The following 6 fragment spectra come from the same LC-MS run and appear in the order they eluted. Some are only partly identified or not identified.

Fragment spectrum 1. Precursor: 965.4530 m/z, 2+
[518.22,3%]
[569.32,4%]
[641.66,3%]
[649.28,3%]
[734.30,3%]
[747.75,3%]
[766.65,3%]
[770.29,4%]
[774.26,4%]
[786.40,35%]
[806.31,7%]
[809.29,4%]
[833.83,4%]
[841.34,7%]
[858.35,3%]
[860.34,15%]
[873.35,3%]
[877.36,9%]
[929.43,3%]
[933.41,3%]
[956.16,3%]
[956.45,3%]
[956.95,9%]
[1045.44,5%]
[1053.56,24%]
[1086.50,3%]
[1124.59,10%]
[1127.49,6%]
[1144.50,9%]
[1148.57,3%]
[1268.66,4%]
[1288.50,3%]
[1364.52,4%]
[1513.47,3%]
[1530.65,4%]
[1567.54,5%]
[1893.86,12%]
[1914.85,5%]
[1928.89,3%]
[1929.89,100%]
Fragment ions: 786.40: y8, 1053.56: y11 +PAV, 1124.59: y12 +A, 1268.66: y14 +GS, 806.31: b9, 877.36: b10 +A, 1045.44: b12 +PA, 1144.50: b13 +V, 956.45: parent-H2O²⁺, 956.95: parent-NH3²⁺, 1929.89: parent
Candidate: AETSEGSGSAPAVPEASASPK (confidence 0.90)
Error: -2.5 ppm | Source protein: Methyl-CpG-binding protein 2 (MECP2, P51608) | Neutral mass: 1928.891 Da

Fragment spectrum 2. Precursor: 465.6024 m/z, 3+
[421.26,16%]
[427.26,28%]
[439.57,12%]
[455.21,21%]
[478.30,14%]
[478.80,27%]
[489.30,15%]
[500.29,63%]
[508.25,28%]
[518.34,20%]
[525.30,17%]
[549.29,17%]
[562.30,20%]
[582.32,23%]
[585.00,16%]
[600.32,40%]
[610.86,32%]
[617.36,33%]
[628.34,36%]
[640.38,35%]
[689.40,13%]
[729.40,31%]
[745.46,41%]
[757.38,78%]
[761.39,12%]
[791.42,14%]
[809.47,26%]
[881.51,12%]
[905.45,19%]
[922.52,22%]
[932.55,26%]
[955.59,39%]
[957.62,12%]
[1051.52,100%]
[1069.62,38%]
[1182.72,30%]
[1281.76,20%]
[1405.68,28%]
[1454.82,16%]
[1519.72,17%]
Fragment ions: 489.30: y4, 617.36: y5 +Q, 745.46: y6 +K, 955.59: y8 +PI, 478.30: y8²⁺, 1069.62: y9 +N, 1182.72: y10 +L, 640.38: y11²⁺ +P, 427.26: y11³⁺, 600.32: y5-NH3, 421.26: y7-NH3²⁺, 582.32: int. PIKQD
Candidate: DPLNPIKQDVKK (confidence 0.99)
Error: -5.4 ppm | Source protein: Inorganic pyrophosphatase (PPA1, Q15181) | Neutral mass: 1393.785 Da

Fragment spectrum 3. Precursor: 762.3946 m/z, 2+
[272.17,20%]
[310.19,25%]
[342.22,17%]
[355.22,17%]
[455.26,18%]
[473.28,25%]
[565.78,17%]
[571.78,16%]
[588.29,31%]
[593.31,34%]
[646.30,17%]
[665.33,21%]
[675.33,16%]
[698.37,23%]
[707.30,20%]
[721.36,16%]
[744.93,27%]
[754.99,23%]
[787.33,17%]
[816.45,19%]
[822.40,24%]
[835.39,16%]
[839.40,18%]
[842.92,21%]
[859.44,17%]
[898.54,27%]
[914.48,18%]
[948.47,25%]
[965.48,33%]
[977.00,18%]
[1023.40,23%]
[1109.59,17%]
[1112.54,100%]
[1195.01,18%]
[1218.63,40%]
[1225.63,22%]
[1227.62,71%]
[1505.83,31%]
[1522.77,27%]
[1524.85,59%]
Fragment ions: 272.17: y2 +PR, 593.31: y5 +SYA, 1112.54: y9, 1225.63: y10 +I, 698.37: y12²⁺ +GL, 816.45: b8
Candidate: AGGLIYQLDSYAPR (confidence 0.90)
Error: -2.2 ppm | Source protein: Trafficking protein particle complex subunit 4 (TRAPPC4, Q9Y296) | Neutral mass: 1522.775 Da

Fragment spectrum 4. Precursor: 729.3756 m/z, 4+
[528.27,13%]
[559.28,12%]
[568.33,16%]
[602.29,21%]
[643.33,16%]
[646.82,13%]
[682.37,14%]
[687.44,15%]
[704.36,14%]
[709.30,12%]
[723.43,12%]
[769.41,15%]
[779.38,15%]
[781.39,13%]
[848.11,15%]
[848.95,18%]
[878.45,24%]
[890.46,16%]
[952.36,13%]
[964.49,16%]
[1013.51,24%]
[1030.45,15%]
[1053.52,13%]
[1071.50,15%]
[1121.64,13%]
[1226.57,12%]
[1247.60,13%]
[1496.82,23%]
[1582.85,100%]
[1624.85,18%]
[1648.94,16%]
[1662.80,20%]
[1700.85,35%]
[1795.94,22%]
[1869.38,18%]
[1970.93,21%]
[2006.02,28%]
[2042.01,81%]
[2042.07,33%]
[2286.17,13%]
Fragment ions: 1582.85: y15, 848.95: y16²⁺ +N, 2042.07: y19 +PTF, 1071.50: b12, 964.49: y18-NH3²⁺
Candidate: GGPGSAVSPYPTFNPSSDVAALHKAIM[Oxidation]VK (confidence 0.60); alternatively another sequence or form (confidence 0.40)
Neutral mass: 2913.473 Da

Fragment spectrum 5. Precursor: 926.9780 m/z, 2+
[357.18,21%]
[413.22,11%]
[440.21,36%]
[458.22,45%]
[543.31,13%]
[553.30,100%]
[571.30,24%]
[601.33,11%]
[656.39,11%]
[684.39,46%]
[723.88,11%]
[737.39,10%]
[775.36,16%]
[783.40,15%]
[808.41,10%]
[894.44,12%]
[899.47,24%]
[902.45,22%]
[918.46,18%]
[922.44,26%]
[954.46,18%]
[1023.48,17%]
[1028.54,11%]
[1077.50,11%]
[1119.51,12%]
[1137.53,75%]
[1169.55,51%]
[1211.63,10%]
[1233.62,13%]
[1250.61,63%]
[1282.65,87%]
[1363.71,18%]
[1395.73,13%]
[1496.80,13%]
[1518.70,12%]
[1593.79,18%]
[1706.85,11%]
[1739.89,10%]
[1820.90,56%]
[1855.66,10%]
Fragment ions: 954.46: y7, 1211.63: y9 +EK, 1282.65: y10 +A, 1395.73: y11 +L, 458.22: b4, 571.30: b5 +L, 899.47: b8 +AEK, 1706.85: y14-NH3, 440.21: b4-H2O, 553.30: b5-H2O, 543.31: a5, 918.46: parent-NH3²⁺
Candidate: EQISLAEKKMLDYER (confidence 0.90)
Error: +0.8 ppm | Source protein: CAP-Gly domain-containing linker protein 2 (CLIP2, Q9UDT6) | Neutral mass: 1851.941 Da

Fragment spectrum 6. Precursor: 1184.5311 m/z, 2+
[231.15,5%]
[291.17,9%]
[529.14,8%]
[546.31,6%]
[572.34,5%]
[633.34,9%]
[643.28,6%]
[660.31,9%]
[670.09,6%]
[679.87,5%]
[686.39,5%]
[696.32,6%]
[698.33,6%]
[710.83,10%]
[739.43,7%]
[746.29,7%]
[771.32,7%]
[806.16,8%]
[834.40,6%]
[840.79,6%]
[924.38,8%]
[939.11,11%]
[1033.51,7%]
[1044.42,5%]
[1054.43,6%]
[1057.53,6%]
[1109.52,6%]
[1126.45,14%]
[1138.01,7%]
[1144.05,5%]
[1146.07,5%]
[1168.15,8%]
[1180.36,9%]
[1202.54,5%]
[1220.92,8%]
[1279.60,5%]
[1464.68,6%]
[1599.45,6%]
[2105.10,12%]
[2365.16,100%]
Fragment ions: 924.38: y7, 1279.60: y10 +LLE, 1202.54: b12, 1054.43: y18-NH3²⁺, 643.28: b7-H2O
Candidate: TAAGSSWEDPSLLEWDADDFR (confidence 0.60); alternatively another sequence or form (confidence 0.40)
Neutral mass: 2367.048 Da

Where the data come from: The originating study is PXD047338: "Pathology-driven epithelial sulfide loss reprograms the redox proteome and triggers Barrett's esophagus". Derived from Homo sapiens. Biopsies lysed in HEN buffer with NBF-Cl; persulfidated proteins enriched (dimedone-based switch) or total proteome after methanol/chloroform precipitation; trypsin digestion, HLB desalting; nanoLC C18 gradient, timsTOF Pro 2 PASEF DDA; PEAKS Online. Recorded for this sample: material: esophageal biopsy. Protein cleavage by trypsin. Data were collected on timsTOF Pro 2.